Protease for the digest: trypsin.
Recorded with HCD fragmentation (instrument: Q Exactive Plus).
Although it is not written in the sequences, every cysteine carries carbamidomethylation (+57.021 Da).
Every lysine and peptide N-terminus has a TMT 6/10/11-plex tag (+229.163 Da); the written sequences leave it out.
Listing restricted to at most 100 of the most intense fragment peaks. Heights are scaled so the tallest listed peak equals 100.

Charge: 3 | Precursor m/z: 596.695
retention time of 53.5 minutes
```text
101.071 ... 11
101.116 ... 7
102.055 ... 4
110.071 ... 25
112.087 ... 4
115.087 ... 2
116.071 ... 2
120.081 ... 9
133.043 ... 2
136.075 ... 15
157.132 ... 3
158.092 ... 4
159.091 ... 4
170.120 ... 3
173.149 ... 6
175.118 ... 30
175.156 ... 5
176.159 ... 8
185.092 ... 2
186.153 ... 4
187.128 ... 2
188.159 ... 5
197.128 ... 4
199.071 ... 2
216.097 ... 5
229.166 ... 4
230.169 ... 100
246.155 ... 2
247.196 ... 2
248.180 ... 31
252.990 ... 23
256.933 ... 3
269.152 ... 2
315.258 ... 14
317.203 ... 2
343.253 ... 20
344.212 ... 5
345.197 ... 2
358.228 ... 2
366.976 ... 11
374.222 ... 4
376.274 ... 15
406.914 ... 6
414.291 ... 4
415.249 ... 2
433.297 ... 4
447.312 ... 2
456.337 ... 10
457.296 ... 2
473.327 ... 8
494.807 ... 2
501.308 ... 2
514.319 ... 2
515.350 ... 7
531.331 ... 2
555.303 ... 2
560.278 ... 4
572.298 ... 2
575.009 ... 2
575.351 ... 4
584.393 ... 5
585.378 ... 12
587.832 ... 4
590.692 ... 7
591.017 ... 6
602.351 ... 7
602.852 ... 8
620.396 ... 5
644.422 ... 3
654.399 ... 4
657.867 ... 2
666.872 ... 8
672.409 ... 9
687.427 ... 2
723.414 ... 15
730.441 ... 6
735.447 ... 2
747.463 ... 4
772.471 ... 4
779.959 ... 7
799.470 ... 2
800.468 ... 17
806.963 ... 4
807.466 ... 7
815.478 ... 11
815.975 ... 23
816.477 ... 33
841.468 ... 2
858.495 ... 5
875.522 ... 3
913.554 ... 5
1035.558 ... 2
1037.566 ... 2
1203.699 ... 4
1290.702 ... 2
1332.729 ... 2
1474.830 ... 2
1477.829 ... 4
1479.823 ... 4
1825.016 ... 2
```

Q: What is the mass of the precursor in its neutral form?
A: It is 1787.063 Da, since (m/z − 1.00728) × 3 gives that value.

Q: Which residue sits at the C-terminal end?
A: Arginine, i.e. R.

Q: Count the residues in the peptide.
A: Length: 11 residues.

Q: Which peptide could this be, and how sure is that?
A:
1. LLESQLQSQKR: 0.99

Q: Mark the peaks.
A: {"y1": 175.118, "y4": 747.463, "y5": 875.522, "y6++": 494.807, "y8": 1203.699, "y8++": 602.351, "y9": 1332.729, "y9++": 666.872, "y10++": 723.414, "b1": 343.253, "b2": 456.337, "b3": 585.378, "b4": 672.409, "b5": 800.468, "b6": 913.554, "y1-NH3": 158.092, "y2-NH3": 515.350, "y4-NH3": 730.441, "y5-NH3": 858.495, "y9-H2O++": 657.867, "b4-H2O": 654.399, "a1": 315.258, "a5": 772.471, "precursor-H2O+++": 590.692, "precursor-NH3+++": 591.017, "Q immonium": 101.071, "E immonium": 102.055, "R-NH3 immonium": 112.087, "tag ion": 230.169, "y8++ 13C": 602.852}